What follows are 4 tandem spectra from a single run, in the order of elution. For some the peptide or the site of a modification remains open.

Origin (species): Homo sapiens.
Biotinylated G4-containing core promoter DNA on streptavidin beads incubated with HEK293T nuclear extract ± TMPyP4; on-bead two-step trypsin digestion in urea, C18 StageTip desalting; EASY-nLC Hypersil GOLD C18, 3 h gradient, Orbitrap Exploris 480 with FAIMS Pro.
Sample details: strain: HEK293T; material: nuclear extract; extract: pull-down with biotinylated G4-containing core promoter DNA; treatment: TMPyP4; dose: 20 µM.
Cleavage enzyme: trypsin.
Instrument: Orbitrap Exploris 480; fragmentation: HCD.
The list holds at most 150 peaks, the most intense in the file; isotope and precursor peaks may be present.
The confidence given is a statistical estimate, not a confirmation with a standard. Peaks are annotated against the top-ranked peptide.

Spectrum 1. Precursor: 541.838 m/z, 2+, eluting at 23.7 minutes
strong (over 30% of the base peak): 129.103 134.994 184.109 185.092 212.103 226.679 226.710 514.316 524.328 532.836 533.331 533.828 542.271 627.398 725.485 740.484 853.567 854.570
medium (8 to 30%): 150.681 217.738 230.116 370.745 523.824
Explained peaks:
514.316,y5
627.398,y6 +L
740.484,y7 +L
370.745,y7++
853.567,y8 +L
230.116,b2 +QT
129.103,y1-H2O
212.103,b2-H2O
532.836,precursor-H2O++
533.331,precursor-NH3++
533.828,precursor-NH3++ iso1
854.570,y8 iso1
Putative IDs:
1. QTLLLRPGGK (prob. 90%)
Theoretical neutral mass: 1081.6608 Da; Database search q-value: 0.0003; Residues the ladder does not order: Q1-T2, R6-K10

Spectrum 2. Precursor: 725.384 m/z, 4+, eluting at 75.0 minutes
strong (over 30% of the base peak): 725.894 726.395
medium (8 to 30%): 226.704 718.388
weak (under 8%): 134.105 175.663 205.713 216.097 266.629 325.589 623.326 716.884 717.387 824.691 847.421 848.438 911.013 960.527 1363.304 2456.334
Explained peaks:
718.388,y7
847.421,y8 +E
960.527,y9 +I
911.013,y17++
216.097,b2 +SQ
623.326,b17+++
Putative IDs:
1. SQQSAGKEYVGIVRLHNAIEGGTQLSR (prob. 60%)
2. something else (prob. 40%)

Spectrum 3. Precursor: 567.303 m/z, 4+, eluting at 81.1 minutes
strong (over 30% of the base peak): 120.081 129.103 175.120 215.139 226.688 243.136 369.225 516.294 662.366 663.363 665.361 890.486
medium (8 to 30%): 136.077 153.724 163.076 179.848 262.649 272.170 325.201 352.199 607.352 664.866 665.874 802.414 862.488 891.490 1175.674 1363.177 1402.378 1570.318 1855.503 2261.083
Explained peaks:
175.120,y1 +R
272.170,y2 +P
369.225,y3 +P
516.294,y4 +F
663.363,y5 +F
325.201,b3 +APR
607.352,b11++
664.866,b12++ +D
802.414,b14++ +FQ
352.199,y3-NH3
662.366,internal PPKQPN
120.081,imm. F
Putative IDs:
1. APRPPKQPNVQDFQFFPPR (prob. 90%)
Theoretical neutral mass: 2265.1807 Da; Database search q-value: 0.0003; Residues the ladder does not order: A1-R3, P4-Q11, F13-Q14

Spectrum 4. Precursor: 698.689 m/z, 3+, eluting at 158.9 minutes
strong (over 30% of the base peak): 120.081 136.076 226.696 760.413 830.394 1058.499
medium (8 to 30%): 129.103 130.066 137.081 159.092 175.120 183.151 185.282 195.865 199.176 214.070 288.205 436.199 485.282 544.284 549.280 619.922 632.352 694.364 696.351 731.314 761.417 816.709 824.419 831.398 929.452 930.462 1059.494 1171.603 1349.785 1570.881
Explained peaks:
175.120,y1 +R
436.199,y3 +NM[Oxidation]
549.280,y4 +L
696.351,y5 +F
824.419,y6 +Q
137.081,b3++ +KGS
731.314,b7
830.394,b8 +V
929.452,b9 +V
1058.499,b10 +E
1171.603,b11 +L
485.282,y4-CH4SO
632.352,y5-CH4SO
760.413,y6-CH4SO
120.081,imm. F
761.417,y6-CH4SO iso1
831.398,b8 iso1
930.462,b9 iso1
1059.494,b10 iso1
Putative IDs:
1. KGSVDEDVVELVQFLNM[Oxidation]R (prob. 99%)
Theoretical neutral mass: 2093.0463 Da; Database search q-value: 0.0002; Residues the ladder does not order: K1-S3, V4-D7, N16-M17